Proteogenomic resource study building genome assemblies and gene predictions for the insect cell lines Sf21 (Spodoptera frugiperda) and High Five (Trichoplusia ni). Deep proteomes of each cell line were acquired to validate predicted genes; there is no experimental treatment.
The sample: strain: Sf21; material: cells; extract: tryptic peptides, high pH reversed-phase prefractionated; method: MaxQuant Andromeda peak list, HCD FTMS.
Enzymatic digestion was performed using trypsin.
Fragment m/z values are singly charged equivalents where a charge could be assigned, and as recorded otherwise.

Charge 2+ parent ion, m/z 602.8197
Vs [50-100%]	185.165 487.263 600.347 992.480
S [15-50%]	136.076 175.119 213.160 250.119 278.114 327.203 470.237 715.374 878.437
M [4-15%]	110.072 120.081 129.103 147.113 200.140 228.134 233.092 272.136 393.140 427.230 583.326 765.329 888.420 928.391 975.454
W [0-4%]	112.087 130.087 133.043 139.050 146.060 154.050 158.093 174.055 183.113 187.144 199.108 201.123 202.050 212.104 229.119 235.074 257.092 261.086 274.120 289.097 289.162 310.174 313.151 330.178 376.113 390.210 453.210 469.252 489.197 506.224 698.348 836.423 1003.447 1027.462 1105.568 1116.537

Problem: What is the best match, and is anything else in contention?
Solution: VINYDLPTNR (prob. 0.99)

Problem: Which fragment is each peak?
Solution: {"185.17": "a_2+", "600.35": "y_5+", "992.48": "y_8+", "487.26": "y_4+", "715.37": "y_6+", "213.16": "b_2+", "878.44": "y_7+", "136.08": "immonium Y", "250.12": "NY-CO internal", "175.12": "y_1+", "470.24": "y_4-NH3+", "278.11": "NY internal", "327.20": "b_3+", "975.45": "y_8-NH3+", "393.14": "NYD internal", "228.13": "IN internal", "200.14": "IN-CO internal", "583.33": "y_5-NH3+", "272.14": "y_2-NH3+", "201.12": "DL-CO internal", "506.22": "INYD internal", "1105.57": "y_9+", "158.09": "y_1-NH3+", "469.25": "y_4-H2O+", "289.16": "y_2+", "390.21": "y_3+", "313.15": "PTN internal", "229.12": "DL internal", "310.17": "b_3-NH3+", "112.09": "immonium R-NH3", "698.35": "y_6-NH3+", "199.11": "PT internal"}

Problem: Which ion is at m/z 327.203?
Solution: m/z 327.203 represents b_3+, namely the first 3 residues (VIN), charge 1+.

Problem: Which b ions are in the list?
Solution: b2 and b3.

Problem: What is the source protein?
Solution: Eukaryotic initiation factor 4A (LOC118273207, A0A2H1WDX4, Spodoptera frugiperda), residues 359 to 368; it is shared, with other genes numbering 2.

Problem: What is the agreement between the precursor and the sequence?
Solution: Taking 602.8197 as the calculated m/z, the error equals +0.1 ppm.